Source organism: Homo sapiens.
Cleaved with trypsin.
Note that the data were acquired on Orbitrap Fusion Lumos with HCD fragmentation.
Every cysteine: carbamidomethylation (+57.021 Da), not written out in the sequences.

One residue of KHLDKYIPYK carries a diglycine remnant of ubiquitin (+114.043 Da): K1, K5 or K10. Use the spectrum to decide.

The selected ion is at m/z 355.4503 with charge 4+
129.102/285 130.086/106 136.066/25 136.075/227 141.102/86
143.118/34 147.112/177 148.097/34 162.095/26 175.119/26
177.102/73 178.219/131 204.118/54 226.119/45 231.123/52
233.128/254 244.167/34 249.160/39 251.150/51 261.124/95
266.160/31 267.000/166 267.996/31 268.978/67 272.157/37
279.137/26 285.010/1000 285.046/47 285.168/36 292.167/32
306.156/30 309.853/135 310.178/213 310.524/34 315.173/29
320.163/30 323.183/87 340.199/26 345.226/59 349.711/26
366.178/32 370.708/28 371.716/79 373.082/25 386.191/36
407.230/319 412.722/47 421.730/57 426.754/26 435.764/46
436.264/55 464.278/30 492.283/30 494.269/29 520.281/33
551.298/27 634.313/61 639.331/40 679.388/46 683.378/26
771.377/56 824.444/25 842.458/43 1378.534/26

The site is K5: KHLDK[GG]YIPYK. b2 at 266.160 and b4 at 494.269: consistent with K5, not with K1. Placement on K5 fits y1 at 147.112, y2 at 310.178 and y3 at 407.230; placement on K10 does not.

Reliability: 95%
Identified fragments:
129.10  y1-H2O
130.09  y1-NH3
136.08  imm Y
147.11  y1
204.12  y3++
266.16  b2
292.17  y2-H2O
310.18  y2
366.18  internal-HLD
407.23  y3
494.27  b4
683.38  y5